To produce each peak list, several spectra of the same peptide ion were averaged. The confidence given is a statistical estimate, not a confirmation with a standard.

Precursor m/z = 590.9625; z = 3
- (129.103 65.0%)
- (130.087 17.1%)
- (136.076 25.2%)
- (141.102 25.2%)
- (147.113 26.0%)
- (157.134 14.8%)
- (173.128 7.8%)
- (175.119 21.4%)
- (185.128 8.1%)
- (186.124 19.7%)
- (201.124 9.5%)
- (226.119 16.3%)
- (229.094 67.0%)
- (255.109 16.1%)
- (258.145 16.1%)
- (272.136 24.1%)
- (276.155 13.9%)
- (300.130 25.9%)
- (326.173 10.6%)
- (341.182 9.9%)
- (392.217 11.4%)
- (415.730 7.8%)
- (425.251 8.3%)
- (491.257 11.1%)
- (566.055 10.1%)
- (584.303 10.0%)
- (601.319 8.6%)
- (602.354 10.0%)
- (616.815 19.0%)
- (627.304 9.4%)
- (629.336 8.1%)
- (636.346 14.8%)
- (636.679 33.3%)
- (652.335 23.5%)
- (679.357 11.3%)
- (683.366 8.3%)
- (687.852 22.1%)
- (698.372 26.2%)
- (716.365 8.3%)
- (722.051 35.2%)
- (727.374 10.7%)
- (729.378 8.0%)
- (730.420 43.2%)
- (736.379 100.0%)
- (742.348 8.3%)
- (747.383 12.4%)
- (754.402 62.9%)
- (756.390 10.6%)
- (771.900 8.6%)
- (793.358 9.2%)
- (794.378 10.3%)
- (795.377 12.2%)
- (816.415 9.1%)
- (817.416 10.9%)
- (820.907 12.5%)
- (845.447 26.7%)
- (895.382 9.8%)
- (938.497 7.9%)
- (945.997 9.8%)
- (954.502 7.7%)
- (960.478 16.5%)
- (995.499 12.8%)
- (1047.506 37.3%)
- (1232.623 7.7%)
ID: GGNAPAAK[Carboxymethyl]SDNGASNLLR
ID confidence: 98%
PTMs: carboxymethylation on K8
Elemental formula: C71H119N25O28
Monoisotopic mass: 1769.8656 Da
Taxon: Escherichia coli
Order taken from the database: G1-N3, K8-N11, G12-L16
Matched peaks:
  175.119 y1+
  730.420 y7+
  1232.623 y11+
  616.815 y11++
  652.335 y12++
  687.852 y13++
  736.379 y14++
  771.900 y15++
  229.094 b3+
  300.130 b4+
  742.348 b16++
  727.374 y14-H2O++
  794.378 b9-H2O+
  272.136 a4+

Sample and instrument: The sample under study is from Escherichia coli. MS2 fragmentation method: HCD.